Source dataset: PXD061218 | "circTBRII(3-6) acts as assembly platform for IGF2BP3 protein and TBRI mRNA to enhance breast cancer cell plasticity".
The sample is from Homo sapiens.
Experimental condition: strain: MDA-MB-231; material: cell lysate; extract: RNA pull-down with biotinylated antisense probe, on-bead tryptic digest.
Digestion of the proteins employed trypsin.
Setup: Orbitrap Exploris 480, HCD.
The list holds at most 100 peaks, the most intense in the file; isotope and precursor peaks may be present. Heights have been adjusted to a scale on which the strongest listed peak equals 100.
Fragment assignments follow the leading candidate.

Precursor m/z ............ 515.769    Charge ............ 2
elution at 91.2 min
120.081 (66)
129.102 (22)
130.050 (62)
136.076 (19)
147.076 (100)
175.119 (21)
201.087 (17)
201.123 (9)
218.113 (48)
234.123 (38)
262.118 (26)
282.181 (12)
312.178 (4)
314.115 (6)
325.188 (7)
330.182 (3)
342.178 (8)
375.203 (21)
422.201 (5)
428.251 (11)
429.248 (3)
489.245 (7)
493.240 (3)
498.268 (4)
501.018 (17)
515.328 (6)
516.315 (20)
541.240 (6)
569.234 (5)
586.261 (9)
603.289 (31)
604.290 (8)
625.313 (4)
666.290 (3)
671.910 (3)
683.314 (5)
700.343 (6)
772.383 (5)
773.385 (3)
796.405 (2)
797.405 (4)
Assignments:
mz,ion
147.076,y1 +Q
218.113,y2 +A
428.251,y4 +PL
262.118,b2 +NF
375.203,b3 +I
489.245,b4 +N
603.289,b5 +N
700.343,b6 +P
130.050,y1-NH3
201.087,y2-NH3
586.261,b5-NH3
683.314,b6-NH3
796.405,b7-NH3
234.123,a2
282.181,int. PLA
325.188,int. NPL
342.178,int. INN
120.081,imm F
604.290,b5 M+1
Assignment: NFINNPLAQ
ID confidence: very strong, 99%
Modified residues: none
Molecular formula: C46H71N13O14
Matched intensity: 73%
Backbone bonds with an ion: 7 of 8
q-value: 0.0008
Organism: Homo sapiens
Neutral mass: 1029.523 Da
Cleavage: one end was not made by the enzyme
Stretches of unproven order: N1-F2